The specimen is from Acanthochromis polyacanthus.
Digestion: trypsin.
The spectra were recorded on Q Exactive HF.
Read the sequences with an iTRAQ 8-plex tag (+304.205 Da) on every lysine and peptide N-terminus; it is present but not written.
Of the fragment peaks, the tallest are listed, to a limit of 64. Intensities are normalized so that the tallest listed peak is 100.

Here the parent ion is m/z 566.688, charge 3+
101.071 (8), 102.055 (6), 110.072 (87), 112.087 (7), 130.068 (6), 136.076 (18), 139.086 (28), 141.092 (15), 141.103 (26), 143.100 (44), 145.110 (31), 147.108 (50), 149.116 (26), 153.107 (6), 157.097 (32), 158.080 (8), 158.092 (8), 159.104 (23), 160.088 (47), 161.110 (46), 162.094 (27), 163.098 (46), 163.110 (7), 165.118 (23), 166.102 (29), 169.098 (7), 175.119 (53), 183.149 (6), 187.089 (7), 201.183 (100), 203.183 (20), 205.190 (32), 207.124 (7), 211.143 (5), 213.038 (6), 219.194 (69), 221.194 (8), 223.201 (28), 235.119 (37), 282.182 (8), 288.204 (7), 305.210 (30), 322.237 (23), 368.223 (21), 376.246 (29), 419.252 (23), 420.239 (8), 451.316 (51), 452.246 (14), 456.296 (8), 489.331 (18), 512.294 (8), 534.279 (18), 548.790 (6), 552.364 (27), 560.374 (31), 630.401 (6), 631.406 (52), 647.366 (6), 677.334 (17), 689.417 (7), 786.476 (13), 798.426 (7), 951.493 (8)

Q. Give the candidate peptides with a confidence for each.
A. ALAAPLAPHTK
Estimated probability: 0.99

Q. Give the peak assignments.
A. 110.072 Imm-H | 631.406 b4 | 451.316 y1 | 560.374 b3 | 305.210 tag ion | 376.246 b1 | 552.364 y2 | 489.331 b2 | 786.476 y4 | 282.182 internal APL | 689.417 y3

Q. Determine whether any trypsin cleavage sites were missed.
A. There are none.

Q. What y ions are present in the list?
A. y1, y2, y3 and y4.

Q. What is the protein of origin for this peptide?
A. Pre-mRNA-processing factor 39-like (A0A3Q1EZV7), residues 592 to 602.

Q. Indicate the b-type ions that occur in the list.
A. b1, b2, b3 and b4.